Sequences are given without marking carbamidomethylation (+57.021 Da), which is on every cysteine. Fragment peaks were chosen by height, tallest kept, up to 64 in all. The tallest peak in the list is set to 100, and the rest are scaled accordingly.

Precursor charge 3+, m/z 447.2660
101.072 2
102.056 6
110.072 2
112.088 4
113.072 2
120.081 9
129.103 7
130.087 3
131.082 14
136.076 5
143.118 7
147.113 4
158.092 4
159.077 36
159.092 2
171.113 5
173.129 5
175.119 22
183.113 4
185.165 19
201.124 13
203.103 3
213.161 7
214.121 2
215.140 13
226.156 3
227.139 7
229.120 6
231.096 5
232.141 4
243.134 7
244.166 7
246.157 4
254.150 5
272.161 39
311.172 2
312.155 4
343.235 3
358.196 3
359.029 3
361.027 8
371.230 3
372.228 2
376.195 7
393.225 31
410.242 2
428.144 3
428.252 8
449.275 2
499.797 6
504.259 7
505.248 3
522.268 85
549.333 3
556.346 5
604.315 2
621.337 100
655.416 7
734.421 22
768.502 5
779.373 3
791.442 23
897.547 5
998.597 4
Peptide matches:
  LEVTEIVKPSPK (prob. 90%)
PTMs: none
Monoisotopic mass: 1338.7759 Da
Error: +0.2 ppm
Matched intensity: 16%
Cleavages seen: 9 of 11
Protein match: E3 ubiquitin-protein ligase RBBP6 (RBBP6, Q7Z6E9)
Organism: Homo sapiens
Residues the ladder does not order: L1-E2, P9-S10
Fragment matches: 147.113 (y1), 244.166 (y2), 428.252 (y4), 556.346 (y5), 655.416 (y6), 768.502 (y7), 897.547 (y8), 449.275 (y8(2+)), 998.597 (y9), 499.797 (y9(2+)), 549.333 (y10(2+)), 243.134 (b2), 129.103 (y1-H2O), 130.087 (y1-NH3), 226.156 (y2-H2O), 227.139 (y2-NH3), 410.242 (y4-H2O), 215.140 (a2), 102.056 (E immonium)
Probable second peptide in the scan: TGLVEFAR, charge 2, m/z 446.75; its peaks: 159.077 (b2), 175.119 (y1), 246.157 (y2), 272.161 (b3), 371.230 (b4), 393.225 (y3), 522.268 (y4), 621.337 (y5), 734.421 (y6), 791.442 (y7)

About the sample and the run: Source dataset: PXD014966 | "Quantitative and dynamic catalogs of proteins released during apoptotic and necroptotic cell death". The specimen is from Homo sapiens. Sample details: time: 3 h; method: label-free. Enzyme: trypsin. Peptides were fragmented with HCD.